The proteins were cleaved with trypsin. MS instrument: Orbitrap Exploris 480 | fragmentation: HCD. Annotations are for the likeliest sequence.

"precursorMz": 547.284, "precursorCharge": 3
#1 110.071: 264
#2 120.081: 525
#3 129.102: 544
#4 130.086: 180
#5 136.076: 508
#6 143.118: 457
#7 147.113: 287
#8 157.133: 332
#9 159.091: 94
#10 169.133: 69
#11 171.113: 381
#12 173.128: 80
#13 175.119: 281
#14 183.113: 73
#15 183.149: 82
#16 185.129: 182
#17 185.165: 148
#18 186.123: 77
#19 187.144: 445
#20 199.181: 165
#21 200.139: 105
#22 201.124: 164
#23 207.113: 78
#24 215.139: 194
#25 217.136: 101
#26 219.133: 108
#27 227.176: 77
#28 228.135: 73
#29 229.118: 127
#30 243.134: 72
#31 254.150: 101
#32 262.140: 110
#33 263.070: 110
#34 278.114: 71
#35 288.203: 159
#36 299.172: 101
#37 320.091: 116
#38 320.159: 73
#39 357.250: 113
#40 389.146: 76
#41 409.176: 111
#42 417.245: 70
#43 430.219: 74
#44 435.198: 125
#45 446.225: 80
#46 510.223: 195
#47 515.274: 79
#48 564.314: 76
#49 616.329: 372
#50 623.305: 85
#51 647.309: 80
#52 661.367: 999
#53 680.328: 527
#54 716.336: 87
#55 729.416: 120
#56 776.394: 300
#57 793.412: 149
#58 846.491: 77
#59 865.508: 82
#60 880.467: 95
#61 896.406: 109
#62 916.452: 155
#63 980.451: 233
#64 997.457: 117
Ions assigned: 129.10: y1-H2O | 130.09: y1-NH3 | 136.08: imm(Y) | 143.12: a2 | 147.11: y1 | 171.11: b2 | 262.14: y2 | 299.17: b3 | 409.18: y3 | 446.23: y4-CH4SO | 510.22: y4 | 616.33: y6-CH4SO | 623.31: y5 | 647.31: b6 | 680.33: y6 | 716.34: b7-H2O | 729.42: y7-CH4SO | 793.41: y7
Top candidate: AVQYNASLIGLTM(+15.99)DK
ID confidence: 0.99
Close rivals: none
PTMs: oxidation on M13 | Formula: C71H118N18O24S | Theoretical neutral mass: 1638.8287 Da | Cleavages seen: 10 of 14 | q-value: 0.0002 | Precursor neutral mass: 1638.830 Da | Specificity: one end was not made by the enzyme | Residues the ladder does not order: A1-V2, Y4-A6, S7-L8